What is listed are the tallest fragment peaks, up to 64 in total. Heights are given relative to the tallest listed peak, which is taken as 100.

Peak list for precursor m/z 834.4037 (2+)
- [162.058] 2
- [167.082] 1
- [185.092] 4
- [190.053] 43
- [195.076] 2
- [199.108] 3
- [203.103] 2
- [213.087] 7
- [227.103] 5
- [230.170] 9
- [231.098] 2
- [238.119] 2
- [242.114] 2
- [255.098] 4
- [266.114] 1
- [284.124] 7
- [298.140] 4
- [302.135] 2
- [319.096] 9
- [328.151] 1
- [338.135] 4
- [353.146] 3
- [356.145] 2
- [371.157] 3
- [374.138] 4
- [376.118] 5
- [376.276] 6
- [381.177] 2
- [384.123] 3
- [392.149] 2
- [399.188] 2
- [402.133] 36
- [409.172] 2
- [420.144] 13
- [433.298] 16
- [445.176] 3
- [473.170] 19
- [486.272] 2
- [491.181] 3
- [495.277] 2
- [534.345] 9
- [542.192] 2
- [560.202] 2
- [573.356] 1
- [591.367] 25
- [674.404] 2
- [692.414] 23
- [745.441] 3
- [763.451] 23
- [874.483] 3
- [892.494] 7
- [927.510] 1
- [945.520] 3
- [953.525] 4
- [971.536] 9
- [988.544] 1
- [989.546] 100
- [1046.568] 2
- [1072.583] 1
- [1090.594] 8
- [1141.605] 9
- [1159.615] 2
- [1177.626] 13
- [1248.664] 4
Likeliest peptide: [+42.0106]-M[+15.9949]ETASTPEATGTGK[+229.1629]
Probability: 99%
Modified residues: acetylation on the N-terminus, oxidation on M1 and a TMT 6/10/11-plex tag on K14
Bond coverage: 13 of 13
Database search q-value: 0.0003
Protein match: Partner of Y14 and mago (Pym1, Q8CHP5)
Protein positions: 1-14
Species: Mus musculus
Precursor neutral mass: 1666.793 Da
Peak labels: {"376.276": "y1", "433.298": "y2", "534.345": "y3", "591.367": "y4", "692.414": "y5", "763.451": "y6", "892.494": "y7", "989.546": "y8", "495.277": "y8++", "1090.594": "y9", "1177.626": "y10", "1248.664": "y11", "190.053": "b1", "319.096": "b2", "420.144": "b3", "491.181": "b4", "573.356": "y4-H2O", "674.404": "y5-H2O", "745.441": "y6-H2O", "874.483": "y7-H2O", "971.536": "y8-H2O", "486.272": "y8-H2O++", "1072.583": "y9-H2O", "1159.615": "y10-H2O", "255.098": "b2-CH4SO", "356.145": "b3-CH4SO", "402.133": "b3-H2O", "473.170": "b4-H2O", "560.202": "b5-H2O", "162.058": "a1", "392.149": "a3", "199.108": "internal TP", "203.103": "internal ET-CO", "213.087": "internal ET-H2O", "227.103": "internal PE", "231.098": "internal ET", "284.124": "internal ETA-H2O", "298.140": "internal PEA", "302.135": "internal ETA", "328.151": "internal TPE", "399.188": "internal TPEA", "230.170": "whole tag"}

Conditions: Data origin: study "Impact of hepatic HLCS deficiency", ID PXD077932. The sample analysed here came from Mus musculus. Proteins were proteolysed with trypsin. Which instrument and fragmentation? Orbitrap Fusion Lumos and HCD.